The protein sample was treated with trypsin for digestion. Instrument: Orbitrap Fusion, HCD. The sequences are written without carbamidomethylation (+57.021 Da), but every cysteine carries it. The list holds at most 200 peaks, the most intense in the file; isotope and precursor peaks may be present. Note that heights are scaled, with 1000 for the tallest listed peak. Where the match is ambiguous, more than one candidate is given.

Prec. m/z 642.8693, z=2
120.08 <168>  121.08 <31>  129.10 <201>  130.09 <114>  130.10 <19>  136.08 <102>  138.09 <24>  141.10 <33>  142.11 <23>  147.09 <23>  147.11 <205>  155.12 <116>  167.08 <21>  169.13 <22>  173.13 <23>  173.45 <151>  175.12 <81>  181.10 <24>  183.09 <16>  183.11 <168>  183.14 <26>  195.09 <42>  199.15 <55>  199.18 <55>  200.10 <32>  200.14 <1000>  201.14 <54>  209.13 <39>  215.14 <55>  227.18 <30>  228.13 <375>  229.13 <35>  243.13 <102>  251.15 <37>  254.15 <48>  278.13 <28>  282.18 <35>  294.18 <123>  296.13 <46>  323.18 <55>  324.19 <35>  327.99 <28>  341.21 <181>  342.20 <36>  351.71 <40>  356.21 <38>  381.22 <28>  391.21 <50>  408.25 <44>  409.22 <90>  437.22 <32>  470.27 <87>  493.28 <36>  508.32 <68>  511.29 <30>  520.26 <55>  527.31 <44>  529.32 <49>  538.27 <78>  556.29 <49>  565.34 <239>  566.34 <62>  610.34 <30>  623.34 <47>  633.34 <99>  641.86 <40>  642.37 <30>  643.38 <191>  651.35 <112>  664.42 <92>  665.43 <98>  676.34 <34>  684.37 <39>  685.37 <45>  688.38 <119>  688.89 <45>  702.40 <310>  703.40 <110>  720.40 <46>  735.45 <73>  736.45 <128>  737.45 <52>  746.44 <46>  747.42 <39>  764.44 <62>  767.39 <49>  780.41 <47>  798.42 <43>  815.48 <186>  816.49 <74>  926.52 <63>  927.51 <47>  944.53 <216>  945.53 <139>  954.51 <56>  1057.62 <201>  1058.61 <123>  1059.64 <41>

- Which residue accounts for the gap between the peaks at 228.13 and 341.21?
  A difference of 113.08 is observed; it matches leucine or isoleucine (L/I), residue mass 113.08.

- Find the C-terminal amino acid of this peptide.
  Lysine, symbol K.

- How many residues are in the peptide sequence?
  Residues: 11.

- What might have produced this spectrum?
  * NLLEIHGTLFK, 0.99

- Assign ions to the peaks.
  immonium F 120.08, immonium F M+1 121.08, y1-H2O 129.10, y1-NH3 130.09, y1-H2O M+1 130.10, y1 147.11, int. HG 195.09, a2 200.14, a2 M+1 201.14, int. TL 215.14, b2 228.13, int. LE 243.13, int. IH 251.15, y2 294.18, b3-NH3 324.19, b3 341.21, y6++ 351.71, int. IHGT 409.22, int. EIHG 437.22, int. LEIH 493.28, y4 508.32, y9++ 529.32, y5 565.34, y5 M+1 566.34, y6-H2O 684.37, y6-NH3 685.37, y6 702.40, b6 720.40, y7 815.48, y8-H2O 926.52, y8-NH3 927.51, y8 944.53, y8 M+1 945.53, y9 1057.62

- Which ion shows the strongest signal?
  m/z 200.14 is assigned as a2, that is, the first 2 residues (NL), charge 1+, minus CO.

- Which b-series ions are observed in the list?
  b2, b3 and b6.

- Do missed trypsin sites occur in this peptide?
  No.

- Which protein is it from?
  NAD-dependent protein deacylase sirtuin-5, mitochondrial (Sirt5, Q8K2C6), residues 153 to 163.